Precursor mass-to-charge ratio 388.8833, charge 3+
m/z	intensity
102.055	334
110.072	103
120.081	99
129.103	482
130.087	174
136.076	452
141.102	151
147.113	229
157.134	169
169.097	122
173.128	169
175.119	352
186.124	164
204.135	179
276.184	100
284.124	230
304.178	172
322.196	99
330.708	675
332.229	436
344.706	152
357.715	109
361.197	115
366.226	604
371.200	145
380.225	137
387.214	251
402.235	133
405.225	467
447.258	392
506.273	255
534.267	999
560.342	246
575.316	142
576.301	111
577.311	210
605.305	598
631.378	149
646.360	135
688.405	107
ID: RFTEALDK[Carbamidomethyl]K (prob. 75%); or something else (prob. 25%)
Precursor neutral mass: 1163.628 Da
Assigned peaks:
ion	m/z
b4	534.267
b5	605.305
y1-18	129.103
b3	405.225
y2	332.229
y3	447.258
E immonium	102.055
a4	506.273
b3-18	387.214
y4	560.342
y1	147.113
a5	577.311
y1-17	130.087
b2	304.178
y5	631.378
a2	276.184
F immonium	120.081

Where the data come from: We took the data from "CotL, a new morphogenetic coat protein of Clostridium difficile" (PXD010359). Organism: Clostridioides difficile 630. The study characterises CotL, a spore coat protein of Clostridioides difficile needed for assembly of the spore coat and exosporium. Shotgun proteomics of purified spores was used to identify spore proteins. Only one run, from strain 630 spores, is deposited here. Recorded for this sample: strain: 630; material: spores; extract: total spore proteins, urea 8 M. Cleavage enzyme: trypsin. MS2 spectra: HCD, acquired on Q Exactive HF.